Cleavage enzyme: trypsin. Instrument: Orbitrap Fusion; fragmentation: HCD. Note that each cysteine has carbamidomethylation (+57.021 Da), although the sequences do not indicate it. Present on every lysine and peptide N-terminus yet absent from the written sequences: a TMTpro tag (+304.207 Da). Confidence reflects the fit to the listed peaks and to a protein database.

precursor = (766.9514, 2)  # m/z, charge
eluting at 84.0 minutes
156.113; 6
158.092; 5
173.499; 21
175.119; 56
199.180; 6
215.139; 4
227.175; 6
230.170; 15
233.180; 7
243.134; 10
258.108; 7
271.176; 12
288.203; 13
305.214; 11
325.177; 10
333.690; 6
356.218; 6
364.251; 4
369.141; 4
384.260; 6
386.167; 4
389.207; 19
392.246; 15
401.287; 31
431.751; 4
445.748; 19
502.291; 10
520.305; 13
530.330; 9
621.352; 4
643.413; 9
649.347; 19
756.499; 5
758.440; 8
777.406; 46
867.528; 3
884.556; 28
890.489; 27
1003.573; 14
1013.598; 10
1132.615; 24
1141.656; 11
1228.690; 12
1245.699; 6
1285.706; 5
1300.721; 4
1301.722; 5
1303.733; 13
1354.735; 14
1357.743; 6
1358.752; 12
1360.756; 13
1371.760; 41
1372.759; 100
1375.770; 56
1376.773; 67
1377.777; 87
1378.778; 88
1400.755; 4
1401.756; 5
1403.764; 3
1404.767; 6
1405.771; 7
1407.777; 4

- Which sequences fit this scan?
  #1 SQEQILEILR (confidence 0.99)

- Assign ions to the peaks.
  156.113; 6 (?)
158.092; 5 (y(1)-17)
173.499; 21 (?)
175.119; 56 (y(1))
199.180; 6 (?)
215.139; 4 (?)
227.175; 6 (?)
230.170; 15 (?)
233.180; 7 (?)
243.134; 10 (?)
258.108; 7 (?)
271.176; 12 (y(2)-17)
288.203; 13 (y(2))
305.214; 11 (whole tag)
325.177; 10 (?)
333.690; 6 (?)
356.218; 6 (int(ILE))
364.251; 4 (a(1))
369.141; 4 (?)
384.260; 6 (y(3)-17)
386.167; 4 (int(QEQ))
389.207; 19 (?)
392.246; 15 (b(1))
401.287; 31 (y(3))
431.751; 4 (?)
445.748; 19 (?)
502.291; 10 (b(2)-18)
520.305; 13 (b(2))
530.330; 9 (y(4))
621.352; 4 (a(3))
643.413; 9 (y(5))
649.347; 19 (b(3))
756.499; 5 (y(6))
758.440; 8 (precursor-17^2)
777.406; 46 (b(4))
867.528; 3 (y(7)-17)
884.556; 28 (y(7))
890.489; 27 (b(5))
1003.573; 14 (b(6))
1013.598; 10 (y(8))
1132.615; 24 (b(7))
1141.656; 11 (y(9))
1228.690; 12 (?)
1245.699; 6 (b(8))
1285.706; 5 (?)
1300.721; 4 (?)
1301.722; 5 (?)
1303.733; 13 (?)
1354.735; 14 (?)
1357.743; 6 (?)
1358.752; 12 (?)
1360.756; 13 (?)
1371.760; 41 (?)
1372.759; 100 (?)
1375.770; 56 (?)
1376.773; 67 (?)
1377.777; 87 (?)
1378.778; 88 (?)
1400.755; 4 (?)
1401.756; 5 (?)
1403.764; 3 (?)
1404.767; 6 (?)
1405.771; 7 (?)
1407.777; 4 (?)

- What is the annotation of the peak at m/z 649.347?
  The m/z 649.347 peak is b(3), meaning the first 3 residues (SQE), charge 1+.